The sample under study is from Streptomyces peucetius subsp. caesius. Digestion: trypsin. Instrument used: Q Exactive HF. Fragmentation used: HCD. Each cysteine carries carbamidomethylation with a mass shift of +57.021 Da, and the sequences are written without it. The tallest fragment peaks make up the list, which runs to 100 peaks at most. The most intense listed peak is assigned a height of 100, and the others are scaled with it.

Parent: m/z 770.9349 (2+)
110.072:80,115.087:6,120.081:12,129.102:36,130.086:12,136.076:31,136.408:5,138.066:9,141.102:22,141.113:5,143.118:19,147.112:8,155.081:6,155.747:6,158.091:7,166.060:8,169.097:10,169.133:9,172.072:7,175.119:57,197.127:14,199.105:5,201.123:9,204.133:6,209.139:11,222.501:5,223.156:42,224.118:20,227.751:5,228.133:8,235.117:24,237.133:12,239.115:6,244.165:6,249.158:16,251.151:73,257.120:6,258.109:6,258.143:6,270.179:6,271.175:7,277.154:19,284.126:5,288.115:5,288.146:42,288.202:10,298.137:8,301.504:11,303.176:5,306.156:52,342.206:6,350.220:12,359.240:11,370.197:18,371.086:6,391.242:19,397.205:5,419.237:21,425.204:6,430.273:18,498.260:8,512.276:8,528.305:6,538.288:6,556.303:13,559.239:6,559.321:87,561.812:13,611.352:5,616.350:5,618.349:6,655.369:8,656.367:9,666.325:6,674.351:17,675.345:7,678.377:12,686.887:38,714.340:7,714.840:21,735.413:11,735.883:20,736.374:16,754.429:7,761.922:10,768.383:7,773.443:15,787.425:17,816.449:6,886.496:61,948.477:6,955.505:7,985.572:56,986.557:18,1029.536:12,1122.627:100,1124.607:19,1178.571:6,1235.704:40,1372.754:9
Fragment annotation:
110.07	imm(H)
141.10	a2+
158.09	y1-NH3+
169.10	b2+
175.12	y1+
209.14	int HV-CO
223.16	int HL-CO
235.12	int PH
237.13	int HV
251.15	int HL
271.18	y2-NH3+
288.15	b3-H2O+
288.20	y2+
306.16	b3+
350.22	int LHV
359.24	y3+
391.24	a4+
419.24	b4+
430.27	y4+
528.31	a5+
538.29	b5-H2O+
556.30	b5+
559.32	y5+
561.81	y10++
618.35	y11++
655.37	b6+
674.35	y6+
678.38	y12-NH3++
686.89	y12++
735.41	y13++
754.43	b7+
761.92	prec-H2O++
787.43	y7+
886.50	y8+
985.57	y9+
1122.63	y10+
1235.70	y11+
1372.75	y12+
Likeliest peptide: APHLHVVLDEAALR
Confidence: high
Mods: none; Formula: C69H113N21O19; Monoisotopic mass: 1539.8522 Da; Mass error: +2.0 ppm; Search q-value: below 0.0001; Neutral mass: 1539.855 Da; Stretches of unproven order: none